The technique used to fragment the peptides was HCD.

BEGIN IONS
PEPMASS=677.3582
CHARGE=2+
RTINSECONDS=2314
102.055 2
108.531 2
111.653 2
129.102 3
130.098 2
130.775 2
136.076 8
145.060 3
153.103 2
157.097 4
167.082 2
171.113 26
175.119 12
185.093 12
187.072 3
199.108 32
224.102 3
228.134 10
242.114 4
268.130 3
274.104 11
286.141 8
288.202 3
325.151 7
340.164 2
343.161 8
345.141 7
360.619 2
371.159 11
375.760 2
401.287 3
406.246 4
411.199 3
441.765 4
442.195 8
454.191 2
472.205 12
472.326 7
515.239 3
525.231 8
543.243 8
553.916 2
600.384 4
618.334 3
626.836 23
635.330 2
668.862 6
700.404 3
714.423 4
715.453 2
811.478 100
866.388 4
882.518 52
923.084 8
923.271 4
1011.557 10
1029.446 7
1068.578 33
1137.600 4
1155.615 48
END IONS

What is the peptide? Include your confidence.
{"TPSGEAPNQALLR": "firm, 99%"}

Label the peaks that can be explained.
y7 at 811.478, y8 at 882.518, y11 at 1155.615, y10 at 1068.578, b2 at 199.108, a2 at 171.113, y12++ at 626.836, internal PS at 185.093, y1 at 175.119, b5 at 472.205, internal SGE at 274.104, internal PSGE at 371.159, y9 at 1011.557, internal PSGEA at 442.195, b6 at 543.243, b6-H2O at 525.231, b3 at 286.141, b4 at 343.161, internal SGEA at 345.141, y4 at 472.326, b4-H2O at 325.151, y7++ at 406.246, y5 at 600.384, y8++ at 441.765, y6 at 714.423, y11-H2O at 1137.600, internal PSG at 242.114, internal PS-CO at 157.097, internal APNQ at 411.199, internal PSG-H2O at 224.102, b3-H2O at 268.130, internal SG at 145.060, internal GE at 187.072, y2 at 288.202, y3 at 401.287, internal PNQ at 340.164, internal PS-H2O at 167.082, immonium E at 102.055, b5-H2O at 454.191

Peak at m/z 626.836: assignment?
m/z 626.836 is due to y12++, that is, the last 12 residues (PSGEAPNQALLR), charge 2+.

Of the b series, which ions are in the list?
b2, b3, b4, b5 and b6.

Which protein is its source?
Epidermal growth factor receptor (EGFR, P00533), residues 693 to 705.